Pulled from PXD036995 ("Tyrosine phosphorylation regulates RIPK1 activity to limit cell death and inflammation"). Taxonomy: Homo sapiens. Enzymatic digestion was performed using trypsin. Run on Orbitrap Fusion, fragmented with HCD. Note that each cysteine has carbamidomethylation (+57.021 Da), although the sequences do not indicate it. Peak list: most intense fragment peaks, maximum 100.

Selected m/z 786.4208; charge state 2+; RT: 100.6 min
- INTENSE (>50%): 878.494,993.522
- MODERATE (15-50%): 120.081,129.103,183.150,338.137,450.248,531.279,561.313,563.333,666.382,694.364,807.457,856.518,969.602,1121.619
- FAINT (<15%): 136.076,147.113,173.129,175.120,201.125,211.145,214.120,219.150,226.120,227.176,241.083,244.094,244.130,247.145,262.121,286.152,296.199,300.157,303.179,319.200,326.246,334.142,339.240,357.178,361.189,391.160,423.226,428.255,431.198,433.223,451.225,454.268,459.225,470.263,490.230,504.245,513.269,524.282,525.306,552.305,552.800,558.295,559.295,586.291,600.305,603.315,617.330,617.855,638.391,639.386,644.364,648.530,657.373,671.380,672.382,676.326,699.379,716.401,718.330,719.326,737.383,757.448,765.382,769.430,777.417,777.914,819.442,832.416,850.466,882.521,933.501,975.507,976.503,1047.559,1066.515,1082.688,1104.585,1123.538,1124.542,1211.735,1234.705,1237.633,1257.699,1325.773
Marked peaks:
993.522,y8
878.494,y7
1121.619,y9
183.150,internal PI-CO
666.382,y11++
561.313,y9++
338.137,b3
807.457,y6
563.333,y4
120.081,F immonium
450.248,y3
211.145,internal PI
175.120,y1
339.240,internal PIK
423.226,a4
777.914,prec-NH3++
1234.705,y10
765.382,b7
303.179,y2
777.417,prec-H2O++
525.306,internal PIKDA
454.268,internal PIKD
638.391,internal PIKDAL
451.225,b4
428.255,internal IKDA
433.223,y3-NH3
286.152,y2-NH3
552.800,b10-H2O++
244.130,internal KD
552.305,y9-H2O++
1104.585,b10-H2O
657.373,y11-H2O++
976.503,y8-NH3
975.507,y8-H2O
431.198,internal DALM
241.083,b2
617.855,y10++
737.383,a7
300.157,internal DAL
Best match: (-17.03)-QEPIKDALMLFQR
Chance of being right: 99%
Elemental formula: C71H114N18O20S
Calculated mass: 1570.8177 Da
Precursor mass error: +5.9 ppm
Intensity explained: 60%
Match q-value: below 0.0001
Protein: Caspase-8 (CASP8, Q14790)
Residues: 35-47
Protein's organism: Homo sapiens
Measured neutral mass: 1570.827 Da
Order not fixed by the main ion series: Q1-E2, L8-M9
Further peaks fit a co-eluting peptide: VFNELLVLLPDTAK/2 at m/z 786.46, with y1 147.113, b2 247.145, y3 319.200, b3 361.189, b4 490.230, y5 531.279, b5 603.315, y6 644.364, b6 716.401, y7 757.448, y8 856.518, y9 969.602, y10 1082.688, y11 1211.735, y12 1325.773